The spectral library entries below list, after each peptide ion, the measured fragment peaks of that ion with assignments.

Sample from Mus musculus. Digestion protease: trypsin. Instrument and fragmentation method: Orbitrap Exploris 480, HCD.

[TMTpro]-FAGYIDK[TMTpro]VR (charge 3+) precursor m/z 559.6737
120.069 → 5
120.081 → 6 F immonium
136.076 → 24 Y immonium
150.099 → 4
153.618 → 3
156.684 → 3
158.093 → 6 y1-NH3
175.120 → 52 y1
186.153 → 3
188.797 → 4
193.616 → 3
219.301 → 3
230.171 → 26
232.178 → 4
269.174 → 6
274.189 → 5 y2
305.216 → 18 cleaved tag
353.750 → 25 y3++
388.290 → 9
424.290 → 11 a1
452.285 → 22 b1
467.805 → 3 y5++
487.739 → 3
523.323 → 10 b2
541.327 → 4
545.357 → 3
546.358 → 5
548.339 → 8
549.365 → 6
550.372 → 8
551.375 → 18
580.344 → 31 b3
613.367 → 8 y8++
647.409 → 4 internal-DK[TMTpro]V
686.903 → 8
688.916 → 5
689.463 → 6 y3-NH3
702.416 → 9 b7++
706.492 → 16 y3
709.869 → 4
715.412 → 13 a4
724.424 → 13
743.408 → 30 b4
750.431 → 5
752.433 → 6
752.934 → 11
757.942 → 8
758.439 → 23
758.939 → 37
760.944 → 57
761.447 → 83
761.947 → 100
775.948 → 4
776.445 → 7
804.493 → 8 y4-NH3
821.521 → 7 y4
856.494 → 6 b5
934.606 → 8 y5
971.520 → 20 b6
988.546 → 5
999.572 → 5
1000.572 → 5
1070.607 → 7
1097.668 → 5 y6
1137.663 → 4 y7-NH3
1154.690 → 25 y7
1194.654 → 5
1217.680 → 6
1225.728 → 26 y8
1245.686 → 4
1246.056 → 3
1284.693 → 4
1291.722 → 6
1292.724 → 9
1293.724 → 10
1333.719 → 4
1336.717 → 4
1338.710 → 8
1346.725 → 5
1347.741 → 9
1349.745 → 13
1350.750 → 13
1352.742 → 12
1354.734 → 25
1356.730 → 32
1360.756 → 10
1362.749 → 22
1364.760 → 43
1366.768 → 76
1368.768 → 85
1380.735 → 4
1382.726 → 6
1385.731 → 6
1387.732 → 5
1388.746 → 5
1390.741 → 4
1392.755 → 10
1395.772 → 13
1397.766 → 14
1539.041 → 4
ID confidence: 99%